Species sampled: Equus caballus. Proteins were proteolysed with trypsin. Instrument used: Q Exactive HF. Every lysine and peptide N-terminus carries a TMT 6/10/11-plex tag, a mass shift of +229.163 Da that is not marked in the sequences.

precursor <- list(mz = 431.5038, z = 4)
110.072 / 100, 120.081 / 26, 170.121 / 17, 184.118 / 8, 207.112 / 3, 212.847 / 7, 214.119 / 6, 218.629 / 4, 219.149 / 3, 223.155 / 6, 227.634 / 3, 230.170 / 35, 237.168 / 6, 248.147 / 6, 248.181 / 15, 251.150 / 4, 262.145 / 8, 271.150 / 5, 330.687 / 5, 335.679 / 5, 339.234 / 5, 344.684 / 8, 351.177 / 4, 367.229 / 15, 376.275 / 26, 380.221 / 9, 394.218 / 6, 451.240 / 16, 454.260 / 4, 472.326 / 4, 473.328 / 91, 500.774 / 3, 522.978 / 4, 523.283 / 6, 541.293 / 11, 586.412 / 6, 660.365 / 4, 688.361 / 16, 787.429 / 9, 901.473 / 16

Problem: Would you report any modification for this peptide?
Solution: Modifications to report: none.

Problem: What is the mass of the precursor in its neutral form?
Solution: Applying (m/z − 1.00728) × 4 yields 1721.986 Da.

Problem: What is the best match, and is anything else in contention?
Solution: HSSFVNVHLPK
Confidence: 0.99
Other possibilities: -

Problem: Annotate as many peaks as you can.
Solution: {"imm. H": 110.072, "y2": 473.328, "intact tag": 230.170, "imm. F": 120.081, "y1": 376.275, "b6": 901.473, "b6++": 451.240, "b4": 688.361, "b1": 367.229, "b3": 541.293, "b5": 787.429, "b1++": 184.118, "b3-H2O++": 262.145, "b4++": 344.684, "y2++": 237.168, "b5++": 394.218, "y3": 586.412, "b3-H2O": 523.283, "internal VN": 214.119, "internal HL-CO": 223.155, "b4-H2O++": 335.679, "a1": 339.234, "b3++": 271.150, "internal HL": 251.150, "b2-H2O++": 218.629, "internal NVH": 351.177, "b2": 454.260, "a4": 660.365, "b2++": 227.634, "b7++": 500.774}

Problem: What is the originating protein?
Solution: Alpha-1-antiproteinase 2 (P38029), residues 307 to 317 (not unique: other genes encoding it, 14).

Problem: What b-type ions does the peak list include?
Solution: b1, b2, b3, b4, b5, b6 and b7.

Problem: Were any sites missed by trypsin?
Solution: No missed sites.

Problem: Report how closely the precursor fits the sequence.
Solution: By calculation the m/z is 431.5068, which means an error of -7.1 ppm.